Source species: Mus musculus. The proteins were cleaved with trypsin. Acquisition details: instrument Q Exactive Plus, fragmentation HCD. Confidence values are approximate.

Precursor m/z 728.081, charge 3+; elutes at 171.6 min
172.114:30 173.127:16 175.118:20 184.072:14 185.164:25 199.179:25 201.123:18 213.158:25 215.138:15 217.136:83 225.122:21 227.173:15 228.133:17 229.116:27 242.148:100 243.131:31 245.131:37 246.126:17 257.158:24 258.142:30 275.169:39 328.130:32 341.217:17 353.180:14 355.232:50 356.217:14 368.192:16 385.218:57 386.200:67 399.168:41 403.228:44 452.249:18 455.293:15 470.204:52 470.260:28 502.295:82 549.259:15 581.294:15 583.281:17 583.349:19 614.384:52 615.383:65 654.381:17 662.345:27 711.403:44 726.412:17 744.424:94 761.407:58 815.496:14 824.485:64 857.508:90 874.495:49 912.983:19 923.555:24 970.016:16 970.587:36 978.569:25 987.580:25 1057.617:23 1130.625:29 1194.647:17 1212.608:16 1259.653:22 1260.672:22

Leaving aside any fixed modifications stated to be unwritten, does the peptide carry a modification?
Yes, record carbamidomethylation on C11.

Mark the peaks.
275.169 (y2 +QK) | 403.228 (y3 +Q) | 502.295 (y4 +V) | 615.383 (y5 +I) | 744.424 (y6 +E) | 857.508 (y7 +L) | 970.587 (y8 +L) | 1130.625 (y9 +C(cam)) | 1259.653 (y10 +E) | 242.148 (b2 +LQ) | 355.232 (b3 +L) | 583.349 (b5 +VE) | 654.381 (b6 +A) | 711.403 (b7 +G) | 824.485 (b8 +L) | 923.555 (b9 +V) | 1212.608 (b11 +EC(cam)) | 257.158 (y2-H2O) | 258.142 (y2-NH3) | 385.218 (y3-H2O) | 386.200 (y3-NH3) | 726.412 (y6-H2O) | 225.122 (b2-NH3) | 185.164 (int(LV-CO)) | 199.179 (int(LL-CO)) | 201.123 (int(VE-CO)) | 213.158 (int(LV)) | 215.138 (int(LE-CO)) | 227.173 (int(LL)) | 228.133 (int(VQ)) | 229.116 (int(VE)) | 243.131 (int(LE)) | 341.217 (int(QLV)) | 356.217 (int(LLE)) | 470.260 (int(QLVE))

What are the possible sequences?
LQLVEAGLVEC(cam)LLEIVQQK
Match probability: 90%

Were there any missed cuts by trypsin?
No site was missed.

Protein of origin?
Rap1 GTPase-GDP dissociation stimulator 1 (Rap1gds1, E9Q912), residues 259 to 277 (other genes whose proteins hold it: 1).